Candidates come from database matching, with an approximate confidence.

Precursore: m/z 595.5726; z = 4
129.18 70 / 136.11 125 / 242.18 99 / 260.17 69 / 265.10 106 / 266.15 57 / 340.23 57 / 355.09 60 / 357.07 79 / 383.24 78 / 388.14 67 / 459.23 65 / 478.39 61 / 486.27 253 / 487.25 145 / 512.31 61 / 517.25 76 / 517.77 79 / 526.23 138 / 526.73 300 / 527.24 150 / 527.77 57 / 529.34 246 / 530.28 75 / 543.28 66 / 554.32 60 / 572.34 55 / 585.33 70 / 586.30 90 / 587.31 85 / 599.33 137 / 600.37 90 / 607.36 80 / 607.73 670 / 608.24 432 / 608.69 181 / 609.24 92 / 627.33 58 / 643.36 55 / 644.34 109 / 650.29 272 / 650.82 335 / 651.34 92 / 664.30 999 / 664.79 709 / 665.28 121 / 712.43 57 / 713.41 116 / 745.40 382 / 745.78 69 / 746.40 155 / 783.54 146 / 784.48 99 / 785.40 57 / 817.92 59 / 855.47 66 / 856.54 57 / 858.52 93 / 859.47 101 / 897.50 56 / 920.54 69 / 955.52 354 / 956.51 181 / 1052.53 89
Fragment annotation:
ion	m/z
y1-H2O	129.18
Imm-Y	136.11
y2-H2O	242.18
y2	260.17
b4-NH3	383.24
b10++	478.39
b5-NH3	512.31
b5	529.34
b5 isotope	530.28
b6	586.30
b12++	608.24
b7	643.36
y5	650.29
b13-H2O++ or b13-NH3++	664.30
y7-H2O	859.47
y16++	897.50
b10	955.52
b10 isotope	956.51
Candidates:
#1 QTVAEGGGVRIFETGVQYQVLK: 0.90
Modifications: none; Monoisotopic mass: 2378.2594 Da; Explained intensity: 36%; Backbone bonds with an ion: 7 of 21; Organism: Trichodesmium erythraeum; Order not fixed by the main ion series: Q1-E5, G8-R10, I11-F12, E13-Q17, Y18-V20, L21-K22

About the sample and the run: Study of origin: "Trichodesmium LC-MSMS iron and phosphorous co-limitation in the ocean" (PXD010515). The sample material stems from Trichodesmium erythraeum IMS101. Conditions of this sample: strain: IMS101. Proteins were cut into peptides with trypsin. The mass spectrometer was Orbitrap Fusion. Fragments were measured at unit resolution, so match them within 0.5 m/z.